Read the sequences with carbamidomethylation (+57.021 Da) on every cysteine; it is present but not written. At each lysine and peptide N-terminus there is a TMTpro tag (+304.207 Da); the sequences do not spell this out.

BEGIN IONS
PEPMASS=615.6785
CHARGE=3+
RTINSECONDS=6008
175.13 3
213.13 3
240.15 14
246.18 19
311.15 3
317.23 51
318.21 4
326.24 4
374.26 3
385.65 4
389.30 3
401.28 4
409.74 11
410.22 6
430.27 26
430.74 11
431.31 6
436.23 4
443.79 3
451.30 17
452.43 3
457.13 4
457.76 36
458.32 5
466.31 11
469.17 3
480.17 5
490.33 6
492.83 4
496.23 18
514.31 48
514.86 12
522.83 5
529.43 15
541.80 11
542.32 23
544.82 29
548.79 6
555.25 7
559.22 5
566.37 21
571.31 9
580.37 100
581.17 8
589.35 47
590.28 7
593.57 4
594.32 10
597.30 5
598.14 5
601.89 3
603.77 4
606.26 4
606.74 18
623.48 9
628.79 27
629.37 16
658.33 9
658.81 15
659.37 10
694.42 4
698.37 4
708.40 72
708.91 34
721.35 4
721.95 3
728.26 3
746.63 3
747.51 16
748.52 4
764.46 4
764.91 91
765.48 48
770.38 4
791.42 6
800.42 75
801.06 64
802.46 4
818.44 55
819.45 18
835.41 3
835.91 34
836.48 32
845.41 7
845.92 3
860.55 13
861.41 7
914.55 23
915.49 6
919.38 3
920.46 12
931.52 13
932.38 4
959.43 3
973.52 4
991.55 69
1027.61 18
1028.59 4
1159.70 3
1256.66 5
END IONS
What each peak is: 175.13 is y1, 246.18 is y2, 317.23 is y3, 409.74 is y7++, 430.27 is y4, 466.31 is y8++, 490.33 is b2, 514.31 is b7++, 522.83 is y9++, 529.43 is y5, 571.31 is b3-H2O or y10-H2O++, 580.37 is y10++, 589.35 is b3, 590.28 is b3 isotope, 594.32 is b8++, 628.79 is y11++, 658.33 is y6, 658.81 is b9++, 708.40 is b10++, 764.91 is b11++, 800.42 is b12++, 818.44 is y7, 819.45 is y7 isotope, 835.91 is b13++, 914.55 is b6, 915.49 is b6 isotope, 931.52 is y8, 932.38 is y8 isotope, 1027.61 is b7, 1028.59 is b7 isotope, 1159.70 is y10, 1256.66 is y11
Call: GQVPDLICEVLAAR, 0.99
Modified residues: only the fixed ones
Calculated mass: 1844.0151 Da
Backbone bonds with an ion: 12 of 13
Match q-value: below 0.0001
Residues whose order the peaks leave open: G1-Q2

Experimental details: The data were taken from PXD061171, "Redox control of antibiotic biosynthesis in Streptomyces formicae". The biological material was derived from Streptomyces formicae. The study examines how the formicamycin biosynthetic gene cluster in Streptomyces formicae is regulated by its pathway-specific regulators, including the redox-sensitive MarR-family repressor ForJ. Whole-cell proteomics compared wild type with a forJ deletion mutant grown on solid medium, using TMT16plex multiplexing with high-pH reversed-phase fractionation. Sample conditions: material: whole-cell biomass; medium: SFM agar; time: 5 days growth. Protease: trypsin. The instrument in this experiment was Orbitrap Eclipse; ions were fragmented by CID. Fragment masses are of low resolution, good to about 0.5 m/z.